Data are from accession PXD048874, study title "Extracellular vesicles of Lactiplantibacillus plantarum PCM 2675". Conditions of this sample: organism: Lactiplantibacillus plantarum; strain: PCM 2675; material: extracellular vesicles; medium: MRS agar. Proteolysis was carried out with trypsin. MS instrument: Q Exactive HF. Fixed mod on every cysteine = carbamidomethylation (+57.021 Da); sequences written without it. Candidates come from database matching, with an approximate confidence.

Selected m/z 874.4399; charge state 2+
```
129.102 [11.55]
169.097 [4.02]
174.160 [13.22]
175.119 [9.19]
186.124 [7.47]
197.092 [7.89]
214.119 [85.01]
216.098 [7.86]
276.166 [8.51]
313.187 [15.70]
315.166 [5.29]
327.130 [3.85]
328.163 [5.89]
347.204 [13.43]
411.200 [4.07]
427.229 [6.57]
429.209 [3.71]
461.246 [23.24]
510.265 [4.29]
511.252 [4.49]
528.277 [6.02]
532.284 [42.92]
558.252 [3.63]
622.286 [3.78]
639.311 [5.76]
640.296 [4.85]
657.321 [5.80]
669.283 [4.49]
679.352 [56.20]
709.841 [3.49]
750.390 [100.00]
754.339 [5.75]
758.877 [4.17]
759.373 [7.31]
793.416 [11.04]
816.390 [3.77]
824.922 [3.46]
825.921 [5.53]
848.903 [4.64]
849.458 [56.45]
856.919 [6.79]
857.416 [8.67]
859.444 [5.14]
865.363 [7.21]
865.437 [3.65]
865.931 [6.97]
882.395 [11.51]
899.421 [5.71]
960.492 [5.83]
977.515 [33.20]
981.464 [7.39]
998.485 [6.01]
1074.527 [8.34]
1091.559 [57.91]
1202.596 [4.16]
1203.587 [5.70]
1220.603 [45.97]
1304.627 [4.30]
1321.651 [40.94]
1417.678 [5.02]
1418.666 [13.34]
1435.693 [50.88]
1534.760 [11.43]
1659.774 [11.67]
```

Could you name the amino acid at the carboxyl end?
The residue is arginine (R).

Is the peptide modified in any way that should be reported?
Modifications to report: none.

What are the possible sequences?
VNVNTENQVAFANATR
Match probability: 99%
Lower-ranked matches: nothing close

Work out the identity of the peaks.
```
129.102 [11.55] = none
169.097 [4.02] = none
174.160 [13.22] = none
175.119 [9.19] = y1
186.124 [7.47] = a2
197.092 [7.89] = b2-NH3
214.119 [85.01] = b2
216.098 [7.86] = int NT
276.166 [8.51] = y2
313.187 [15.70] = b3
315.166 [5.29] = int VNT
327.130 [3.85] = none
328.163 [5.89] = int NVN
347.204 [13.43] = y3
411.200 [4.07] = none
427.229 [6.57] = b4
429.209 [3.71] = int NVNT
461.246 [23.24] = y4
510.265 [4.29] = b5-H2O
511.252 [4.49] = b5-NH3
528.277 [6.02] = b5
532.284 [42.92] = y5
558.252 [3.63] = none
622.286 [3.78] = none
639.311 [5.76] = b6-H2O
640.296 [4.85] = b6-NH3
657.321 [5.80] = b6
669.283 [4.49] = none
679.352 [56.20] = y6
709.841 [3.49] = y13-NH3++
750.390 [100.00] = y7
754.339 [5.75] = b7-NH3
758.877 [4.17] = y14-H2O++
759.373 [7.31] = y14-NH3++
793.416 [11.04] = none
816.390 [3.77] = y15-NH3++
824.922 [3.46] = none
825.921 [5.53] = none
848.903 [4.64] = none
849.458 [56.45] = y8
856.919 [6.79] = none
857.416 [8.67] = none
859.444 [5.14] = none
865.363 [7.21] = none
865.437 [3.65] = precursor-H2O++
865.931 [6.97] = precursor-NH3++
882.395 [11.51] = b8-NH3
899.421 [5.71] = b8
960.492 [5.83] = y9-NH3
977.515 [33.20] = y9
981.464 [7.39] = b9-NH3
998.485 [6.01] = b9
1074.527 [8.34] = y10-NH3
1091.559 [57.91] = y10
1202.596 [4.16] = y11-H2O
1203.587 [5.70] = none
1220.603 [45.97] = y11
1304.627 [4.30] = y12-NH3
1321.651 [40.94] = y12
1417.678 [5.02] = y13-H2O
1418.666 [13.34] = y13-NH3
1435.693 [50.88] = y13
1534.760 [11.43] = y14
1659.774 [11.67] = none
```